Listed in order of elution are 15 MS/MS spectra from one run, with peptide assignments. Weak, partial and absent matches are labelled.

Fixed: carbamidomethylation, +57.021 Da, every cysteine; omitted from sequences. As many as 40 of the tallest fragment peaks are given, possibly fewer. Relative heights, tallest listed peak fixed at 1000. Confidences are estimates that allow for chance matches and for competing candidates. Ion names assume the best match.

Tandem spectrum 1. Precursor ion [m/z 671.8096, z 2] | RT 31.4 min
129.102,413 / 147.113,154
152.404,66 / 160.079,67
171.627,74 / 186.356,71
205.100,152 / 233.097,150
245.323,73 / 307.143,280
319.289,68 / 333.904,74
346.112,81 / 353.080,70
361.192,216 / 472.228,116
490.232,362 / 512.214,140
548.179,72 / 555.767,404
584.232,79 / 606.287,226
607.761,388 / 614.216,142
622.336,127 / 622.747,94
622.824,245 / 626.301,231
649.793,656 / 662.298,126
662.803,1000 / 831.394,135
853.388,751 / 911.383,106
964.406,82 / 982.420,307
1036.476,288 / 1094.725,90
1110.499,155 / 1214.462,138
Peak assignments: 147.113 (y1) | 307.143 (y2) | 853.388 (y7) | 982.420 (y8) | 555.767 (y9++) | 606.287 (y10++) | 233.097 (b2) | 361.192 (b3) | 490.232 (b4) | 1036.476 (b9) | 129.102 (y1-H2O) | 964.406 (y8-H2O) | 472.228 (b4-H2O) | 205.100 (a2) | 662.803 (parent-H2O++)
Assignment: MTKEPLGQECK plus a sodium ion in place of a proton (+21.982 Da), site not determined [highly likely]

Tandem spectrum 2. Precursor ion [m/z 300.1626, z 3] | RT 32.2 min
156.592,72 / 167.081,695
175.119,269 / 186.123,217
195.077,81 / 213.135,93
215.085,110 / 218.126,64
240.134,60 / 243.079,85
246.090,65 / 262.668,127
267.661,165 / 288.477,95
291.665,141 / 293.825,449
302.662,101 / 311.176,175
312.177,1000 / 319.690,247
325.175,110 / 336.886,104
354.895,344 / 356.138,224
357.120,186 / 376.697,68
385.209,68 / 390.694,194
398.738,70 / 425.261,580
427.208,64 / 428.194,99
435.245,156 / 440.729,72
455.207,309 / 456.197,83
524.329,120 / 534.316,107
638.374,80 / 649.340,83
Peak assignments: 175.119 (y1) | 312.177 (y2) | 156.592 (y2++) | 425.261 (y3) | 213.135 (y3++) | 524.329 (y4) | 262.668 (y4++) | 638.374 (y5) | 319.690 (y5++) | 385.209 (y6++) | 311.176 (y5-NH3++) | 376.697 (y6-NH3++) | 243.079 (b2-NH3) | 356.138 (b3-H2O) | 357.120 (b3-NH3) | 455.207 (b4-H2O) | 293.825 (parent-H2O+++) | 246.090 (int. MN)
Assignment: QMNVIHR isolated at M+1 [almost certain]
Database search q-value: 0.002 | Residues whose order the peaks leave open: none

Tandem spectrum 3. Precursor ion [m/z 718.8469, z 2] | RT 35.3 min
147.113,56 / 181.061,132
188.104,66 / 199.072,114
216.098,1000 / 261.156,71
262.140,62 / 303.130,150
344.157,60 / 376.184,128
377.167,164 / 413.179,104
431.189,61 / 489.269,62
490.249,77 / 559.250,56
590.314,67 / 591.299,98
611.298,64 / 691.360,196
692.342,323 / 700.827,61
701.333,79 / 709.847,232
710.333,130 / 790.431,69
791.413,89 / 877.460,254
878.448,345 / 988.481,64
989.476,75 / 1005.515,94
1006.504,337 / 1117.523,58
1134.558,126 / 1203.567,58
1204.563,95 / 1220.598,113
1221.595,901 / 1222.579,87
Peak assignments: 147.113 (y1) | 262.140 (y2) | 377.167 (y3) | 490.249 (y4) | 591.299 (y5) | 692.342 (y6) | 791.413 (y7) | 878.448 (y8) | 1006.504 (y9) | 1134.558 (y10) | 1221.595 (y11) | 611.298 (y11++) | 216.098 (b2) | 303.130 (b3) | 431.189 (b4) | 559.250 (b5) | 989.476 (y9-NH3) | 1204.563 (y11-NH3) | 199.072 (b2-NH3) | 413.179 (b4-H2O) | 188.104 (a2) | 709.847 (parent-H2O++) | 710.333 (parent-NH3++) | 344.157 (int. QSQ)
Assignment: SQSQQSVTTIDN[Deamidated]K [highly likely]
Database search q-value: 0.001 | Residues whose order the peaks leave open: S1-Q2

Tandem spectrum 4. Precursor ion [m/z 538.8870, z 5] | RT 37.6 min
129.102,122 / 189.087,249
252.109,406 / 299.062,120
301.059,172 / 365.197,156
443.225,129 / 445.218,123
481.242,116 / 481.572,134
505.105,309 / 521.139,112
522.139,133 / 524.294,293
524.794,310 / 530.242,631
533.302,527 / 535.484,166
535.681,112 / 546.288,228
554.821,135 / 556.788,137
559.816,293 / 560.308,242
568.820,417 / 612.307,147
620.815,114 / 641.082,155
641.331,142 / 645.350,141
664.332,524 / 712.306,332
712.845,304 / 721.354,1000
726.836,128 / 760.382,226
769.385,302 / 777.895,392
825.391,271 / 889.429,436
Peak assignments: 556.788 (y9++) | 620.815 (y10++) | 664.332 (y11++) | 443.225 (y11+++) | 721.354 (y12++) | 481.242 (y12+++) | 777.895 (y13++) | 533.302 (b10++) | 568.820 (b11++) | 129.102 (y1-H2O) | 612.307 (y10-NH3++) | 712.845 (y12-NH3++) | 769.385 (y13-NH3++) | 524.294 (b10-H2O++) | 524.794 (b10-NH3++) | 559.816 (b11-H2O++) | 560.308 (b11-NH3++) | 535.484 (parent-NH3^5) | 481.572 (y12+++ isotope) | 535.681 (parent-NH3^5 isotope)
Assignment: LPVKPLESNSALNSQNEHTEVQKK [highly likely]
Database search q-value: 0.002 | Residues whose order the peaks leave open: L1-S10, N16-K24

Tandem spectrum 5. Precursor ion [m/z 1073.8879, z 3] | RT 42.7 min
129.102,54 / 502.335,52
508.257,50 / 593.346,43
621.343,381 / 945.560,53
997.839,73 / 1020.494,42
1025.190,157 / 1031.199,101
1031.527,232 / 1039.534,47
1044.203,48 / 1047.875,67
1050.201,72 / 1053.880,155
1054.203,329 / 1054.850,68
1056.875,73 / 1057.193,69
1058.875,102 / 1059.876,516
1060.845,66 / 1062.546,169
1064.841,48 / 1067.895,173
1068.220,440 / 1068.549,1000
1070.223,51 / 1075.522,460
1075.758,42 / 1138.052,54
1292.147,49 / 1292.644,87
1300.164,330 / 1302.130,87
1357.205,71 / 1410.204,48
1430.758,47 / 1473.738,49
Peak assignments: 502.335 (y4) | 1020.494 (y8) | 1138.052 (y20++) | 1300.164 (y23++) | 508.257 (b4) | 621.343 (b5) | 945.560 (b8) | 129.102 (y1-H2O) | 593.346 (a5) | 1067.895 (parent-H2O+++) | 1068.220 (parent-NH3+++) | 1068.549 (parent-NH3+++ isotope)
Assignment: KTMFLPVKPLESNSALNSQNEHTEVQKK + a sodium ion in place of a proton (+21.982 Da) (site open) [about even]

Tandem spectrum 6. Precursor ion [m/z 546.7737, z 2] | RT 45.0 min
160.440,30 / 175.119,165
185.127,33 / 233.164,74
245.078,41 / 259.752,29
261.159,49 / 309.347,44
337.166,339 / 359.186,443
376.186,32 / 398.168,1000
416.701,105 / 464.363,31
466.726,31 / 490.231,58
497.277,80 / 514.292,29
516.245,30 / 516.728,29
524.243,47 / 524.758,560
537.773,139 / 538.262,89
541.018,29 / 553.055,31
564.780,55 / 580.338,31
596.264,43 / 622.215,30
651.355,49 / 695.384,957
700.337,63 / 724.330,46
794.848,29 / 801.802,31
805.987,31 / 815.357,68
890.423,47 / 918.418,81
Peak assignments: 175.119 (y1) | 497.277 (y5) | 695.384 (y7) | 416.701 (y8++) | 490.231 (y9++) | 261.159 (b2) | 398.168 (b3) | 596.264 (b5) | 918.418 (b9) | 815.357 (y8-NH3) | 233.164 (a2) | 537.773 (parent-H2O++) | 538.262 (parent-NH3++)
Assignment: IFDPTPPGAR and a sodium ion in place of a proton (+21.982 Da), position not fixed by the fragments [highly likely]

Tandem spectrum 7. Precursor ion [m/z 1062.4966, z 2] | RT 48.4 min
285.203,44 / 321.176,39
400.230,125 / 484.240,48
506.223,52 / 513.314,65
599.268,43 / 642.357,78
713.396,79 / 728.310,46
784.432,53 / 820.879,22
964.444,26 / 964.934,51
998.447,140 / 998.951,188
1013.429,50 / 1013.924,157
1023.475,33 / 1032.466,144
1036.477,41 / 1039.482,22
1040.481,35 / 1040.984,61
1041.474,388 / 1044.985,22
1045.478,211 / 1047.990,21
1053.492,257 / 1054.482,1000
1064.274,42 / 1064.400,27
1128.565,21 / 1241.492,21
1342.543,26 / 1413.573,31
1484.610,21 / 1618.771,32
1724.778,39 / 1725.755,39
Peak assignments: 321.176 (y3) | 484.240 (y4) | 599.268 (y5) | 728.310 (y6) | 1724.778 (y15) | 285.203 (b2) | 400.230 (b3) | 513.314 (b4) | 642.357 (b5) | 713.396 (b6) | 784.432 (b7) | 820.879 (b14++) | 1053.492 (parent-H2O++)
Assignment: RKDLEAATNEFVEDYSSK with a sodium ion in place of a proton (+21.982 Da); the site is not settled [highly likely]

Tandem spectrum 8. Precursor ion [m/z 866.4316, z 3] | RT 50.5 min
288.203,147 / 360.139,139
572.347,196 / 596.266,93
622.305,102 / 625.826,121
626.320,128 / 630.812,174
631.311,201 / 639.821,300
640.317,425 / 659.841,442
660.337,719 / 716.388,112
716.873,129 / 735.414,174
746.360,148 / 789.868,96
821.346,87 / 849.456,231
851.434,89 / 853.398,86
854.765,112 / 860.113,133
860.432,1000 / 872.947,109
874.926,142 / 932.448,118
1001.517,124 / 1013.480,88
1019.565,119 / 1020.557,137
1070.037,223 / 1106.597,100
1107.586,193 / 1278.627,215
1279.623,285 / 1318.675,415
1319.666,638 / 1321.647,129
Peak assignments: 288.203 (y2) | 572.347 (y5) | 735.414 (y6) | 849.456 (y7) | 1019.565 (y9) | 1106.597 (y10) | 1318.675 (y12) | 659.841 (y12++) | 716.388 (y13++) | 872.947 (y16++) | 1001.517 (y18++) | 1070.037 (y19++) | 360.139 (b3) | 596.266 (b5) | 853.398 (b7) | 1279.623 (b11) | 640.317 (b11++) | 746.360 (b13++) | 789.868 (b14++) | 874.926 (b16++) | 1013.480 (b18++) | 932.448 (b8-H2O) | 631.311 (b11-H2O++) | 860.432 (parent-H2O+++)
Assignment: ETEVHEKPSQ[Deamidated]LPDSGLNYGLNIR [highly likely]
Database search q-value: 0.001 | Residues whose order the peaks leave open: E1-E3, E6-K7, P8-Q10, P12-D13, G15-L16, G19-N21, I22-R23

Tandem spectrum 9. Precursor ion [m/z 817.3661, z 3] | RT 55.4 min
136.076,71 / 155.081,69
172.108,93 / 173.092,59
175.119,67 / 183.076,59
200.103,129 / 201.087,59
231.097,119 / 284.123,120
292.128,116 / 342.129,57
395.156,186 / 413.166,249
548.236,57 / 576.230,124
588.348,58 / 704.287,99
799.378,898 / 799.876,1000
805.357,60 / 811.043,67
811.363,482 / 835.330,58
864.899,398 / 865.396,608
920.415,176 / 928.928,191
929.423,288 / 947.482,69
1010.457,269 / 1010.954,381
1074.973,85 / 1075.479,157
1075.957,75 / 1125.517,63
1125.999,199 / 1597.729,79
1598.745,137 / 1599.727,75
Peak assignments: 175.119 (y1) | 588.348 (y5) | 947.482 (y8) | 1598.745 (y13) | 799.876 (y13++) | 865.396 (y14++) | 929.423 (y15++) | 1010.954 (y16++) | 1075.479 (y17++) | 1125.999 (y18++) | 200.103 (b2) | 920.415 (y15-H2O++) | 183.076 (b2-NH3) | 284.123 (b3-NH3) | 413.166 (b4-NH3) | 576.230 (b5-NH3) | 704.287 (b6-NH3) | 835.330 (b7-NH3) | 172.108 (a2) | 811.363 (parent-H2O+++) | 155.081 (int. AT-H2O) | 173.092 (int. AT) | 231.097 (int. TE) | 292.128 (int. YQ) | 342.129 (int. PED) | 136.076 (imm Y)
Assignment: QATEYQMPEDYFTEQ[Deamidated]GKLDR [highly likely]
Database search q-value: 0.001 | Residues whose order the peaks leave open: Q1-A2, P8-F12, T13-Q15, G16-D19

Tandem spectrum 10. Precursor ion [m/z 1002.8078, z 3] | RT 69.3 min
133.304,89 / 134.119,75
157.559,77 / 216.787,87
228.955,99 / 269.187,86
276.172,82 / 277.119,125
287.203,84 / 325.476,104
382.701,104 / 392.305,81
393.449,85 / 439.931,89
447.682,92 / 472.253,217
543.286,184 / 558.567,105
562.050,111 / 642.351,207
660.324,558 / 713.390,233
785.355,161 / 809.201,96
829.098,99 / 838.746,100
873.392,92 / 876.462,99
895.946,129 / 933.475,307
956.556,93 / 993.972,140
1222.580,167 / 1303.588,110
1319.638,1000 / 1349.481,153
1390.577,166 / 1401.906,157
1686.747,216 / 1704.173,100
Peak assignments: 472.253 (y4) | 543.286 (y5) | 642.351 (y6) | 713.390 (y7) | 876.462 (y8) | 933.475 (y9) | 1222.580 (y12) | 1319.638 (y13) | 660.324 (y13++) | 277.119 (b2) | 1686.747 (b14) | 785.355 (b13-H2O++)
Assignment: FEVEMQWGHIGWSVPSAMGYAVAAPER isolated at M+1 [highly likely]
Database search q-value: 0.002 | Residues whose order the peaks leave open: F1-E2, V3-V14, S16-M18, A24-R27

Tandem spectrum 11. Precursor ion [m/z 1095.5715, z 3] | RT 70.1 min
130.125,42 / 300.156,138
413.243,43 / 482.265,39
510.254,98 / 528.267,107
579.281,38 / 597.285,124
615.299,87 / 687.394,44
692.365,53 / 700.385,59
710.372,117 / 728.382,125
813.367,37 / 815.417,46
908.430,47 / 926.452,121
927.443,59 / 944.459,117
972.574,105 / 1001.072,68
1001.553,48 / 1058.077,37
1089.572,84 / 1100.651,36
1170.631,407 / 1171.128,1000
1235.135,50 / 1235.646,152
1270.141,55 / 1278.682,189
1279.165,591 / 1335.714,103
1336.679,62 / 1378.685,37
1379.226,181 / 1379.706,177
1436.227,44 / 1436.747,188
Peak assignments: 972.574 (y10) | 687.394 (y13++) | 1058.077 (y20++) | 1171.128 (y22++) | 1235.646 (y23++) | 1279.165 (y24++) | 1335.714 (y25++) | 1379.226 (y26++) | 1436.747 (y27++) | 300.156 (b3) | 413.243 (b4) | 528.267 (b5) | 615.299 (b6) | 728.382 (b7) | 815.417 (b8) | 944.459 (b9) | 510.254 (b5-H2O) | 597.285 (b6-H2O) | 710.372 (b7-H2O) | 926.452 (b9-H2O) | 700.385 (a7) | 1089.572 (parent-H2O+++)
Assignment: EGLLDSISEPQ[Deamidated]DGQQSLLSWKPSGSVLATIK [about even]; EGLLDSISEPQDGQQ[Deamidated]SLLSWKPSGSVLATIK [less likely]; EGLLDSISEPQDGQ[Deamidated]QSLLSWKPSGSVLATIK [less likely]
Positional isomers that this scan does not fully resolve.

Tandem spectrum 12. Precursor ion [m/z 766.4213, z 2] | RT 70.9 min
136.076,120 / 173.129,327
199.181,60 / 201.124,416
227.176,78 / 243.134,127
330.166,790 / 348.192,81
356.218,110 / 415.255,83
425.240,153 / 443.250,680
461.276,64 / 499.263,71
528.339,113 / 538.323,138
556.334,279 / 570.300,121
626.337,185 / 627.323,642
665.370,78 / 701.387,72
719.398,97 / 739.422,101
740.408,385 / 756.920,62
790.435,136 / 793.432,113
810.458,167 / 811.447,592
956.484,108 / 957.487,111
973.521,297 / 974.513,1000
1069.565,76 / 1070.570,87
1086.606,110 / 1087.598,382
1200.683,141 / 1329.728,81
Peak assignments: no ion series assigned
Assignment: unassigned

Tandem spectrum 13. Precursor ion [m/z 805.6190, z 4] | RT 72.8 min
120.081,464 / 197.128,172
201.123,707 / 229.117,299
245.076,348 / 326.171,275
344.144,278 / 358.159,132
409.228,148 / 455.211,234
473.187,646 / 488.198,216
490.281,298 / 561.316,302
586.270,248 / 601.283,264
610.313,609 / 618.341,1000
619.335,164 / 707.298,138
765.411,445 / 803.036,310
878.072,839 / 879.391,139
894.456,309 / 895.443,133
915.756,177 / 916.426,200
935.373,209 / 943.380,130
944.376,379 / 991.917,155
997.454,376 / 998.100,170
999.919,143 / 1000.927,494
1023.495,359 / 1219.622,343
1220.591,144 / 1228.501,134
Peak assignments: 490.281 (y4) | 561.316 (y5) | 618.341 (y6) | 765.411 (y7) | 894.456 (y8) | 1023.495 (y9) | 1219.622 (y11) | 610.313 (y11++) | 916.426 (y24+++) | 229.117 (b2) | 344.144 (b3) | 473.187 (b4) | 586.270 (b5) | 944.376 (b16++) | 1000.927 (b17++) | 935.373 (b16-H2O++) | 991.917 (b17-H2O++) | 201.123 (a2) | 197.128 (int. PV) | 245.076 (int. DE) | 326.171 (int. PVE) | 358.159 (int. IDE) | 455.211 (int. DELP) | 120.081 (imm F)
Assignment: DIDELPEPSNMKDYSEIPVEEFGAAMLR and an aluminium ion in place of three protons (+23.958 Da), position not fixed by the fragments [about even]

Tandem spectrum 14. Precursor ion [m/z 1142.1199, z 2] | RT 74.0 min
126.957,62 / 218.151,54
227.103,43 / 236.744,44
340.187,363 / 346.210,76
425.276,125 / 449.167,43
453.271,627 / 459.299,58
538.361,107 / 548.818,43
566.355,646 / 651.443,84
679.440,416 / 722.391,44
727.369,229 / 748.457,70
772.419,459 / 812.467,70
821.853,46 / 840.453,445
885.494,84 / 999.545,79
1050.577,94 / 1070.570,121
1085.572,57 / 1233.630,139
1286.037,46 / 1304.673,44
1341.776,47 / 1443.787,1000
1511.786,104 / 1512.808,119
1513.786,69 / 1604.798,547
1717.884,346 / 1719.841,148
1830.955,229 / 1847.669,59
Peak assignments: no ion series assigned
Assignment: no confident match

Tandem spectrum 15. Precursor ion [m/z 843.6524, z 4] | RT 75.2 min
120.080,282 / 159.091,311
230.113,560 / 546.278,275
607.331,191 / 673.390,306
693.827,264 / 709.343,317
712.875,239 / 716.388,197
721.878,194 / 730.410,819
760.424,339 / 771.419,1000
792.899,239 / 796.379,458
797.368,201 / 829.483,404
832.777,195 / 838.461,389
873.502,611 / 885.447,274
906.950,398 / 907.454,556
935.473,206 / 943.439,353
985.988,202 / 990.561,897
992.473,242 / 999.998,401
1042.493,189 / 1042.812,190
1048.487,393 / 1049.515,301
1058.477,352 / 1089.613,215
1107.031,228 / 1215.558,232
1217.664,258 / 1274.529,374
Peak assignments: 546.278 (y4) | 709.343 (y5) | 796.379 (y6) | 943.439 (y7) | 1058.477 (y8) | 1274.529 (y10) | 230.113 (b2) | 906.950 (b16++) | 999.998 (b17++) | 1049.515 (b18++) | 1107.031 (b19++) | 1042.812 (b26+++) | 120.080 (imm F) | 159.091 (imm W) | 907.454 (b16++ isotope)
Assignment: TQPGGDHLTLLHIWNEWVDTDFSYNWAR [highly likely]
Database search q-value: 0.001 | Residues whose order the peaks leave open: T1-Q2, P3-E16, N25-W26, A27-R28

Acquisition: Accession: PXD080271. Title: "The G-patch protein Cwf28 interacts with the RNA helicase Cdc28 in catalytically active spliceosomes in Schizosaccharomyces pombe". Biological source: Schizosaccharomyces pombe. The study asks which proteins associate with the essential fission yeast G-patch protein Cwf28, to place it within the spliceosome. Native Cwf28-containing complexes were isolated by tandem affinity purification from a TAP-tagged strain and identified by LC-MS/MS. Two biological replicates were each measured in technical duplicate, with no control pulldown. The sample: strain: h- cwf28-TAP::KanMX4; genotype: Cwf28 C-terminally TAP-tagged; material: tandem affinity purification eluate from cells; treatment: bait: Cwf28-TAP; medium: YE + 5S, 32 °C; extract: tandem affinity purification, tryptic digest. The enzyme used for digestion was trypsin. The spectra come from LTQ Orbitrap Elite, and fragmentation was by HCD.